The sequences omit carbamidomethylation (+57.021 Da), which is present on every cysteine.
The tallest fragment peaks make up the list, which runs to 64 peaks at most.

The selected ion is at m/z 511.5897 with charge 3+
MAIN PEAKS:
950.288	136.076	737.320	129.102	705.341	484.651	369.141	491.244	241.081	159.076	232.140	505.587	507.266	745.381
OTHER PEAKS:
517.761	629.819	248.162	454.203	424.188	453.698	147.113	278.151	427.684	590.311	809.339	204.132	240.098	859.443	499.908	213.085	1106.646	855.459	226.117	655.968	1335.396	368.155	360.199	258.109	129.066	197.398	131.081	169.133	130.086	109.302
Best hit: QEQLSNKDVENTK (99%)
Modified residues: none
Molecular formula: C62H105N19O26
Calculated monoisotopic mass: 1531.7478 Da
Explained intensity: 35%
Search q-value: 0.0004
Organism: Flavobacterium johnsoniae
Measured neutral mass: 1531.747 Da
Identified fragments:
| m/z | ion |
|---|---|
| 129.102 | y1-H2O |
| 130.086 | y1-NH3 |
| 147.113 | y1 |
| 240.098 | b2-H2O |
| 241.081 | b2-NH3 |
| 248.162 | y2 |
| 258.109 | b2 |
| 368.155 | b3-H2O |
| 369.141 | b3-NH3 |
| 491.244 | y4 |
| 505.587 | prec-H2O+++ |
| 517.761 | y9++ |
| 590.311 | y5 |
| 629.819 | y11-NH3++ |
| 705.341 | y6 |

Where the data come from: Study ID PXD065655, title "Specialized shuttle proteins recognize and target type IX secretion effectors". The specimen is from Flavobacterium johnsoniae. The sample: strain: CJ1827 (streptomycin-resistant derivative of ATCC 17061); material: cell lysate; medium: Casitone Yeast Extract (CYE); extract: anti-GFP co-immunoprecipitation after DSSO cross-linking. Proteolytic enzyme: trypsin. What were the spectra measured on? Q Exactive Plus. Fragments with a clear isotope pattern were recalculated as singly charged ions.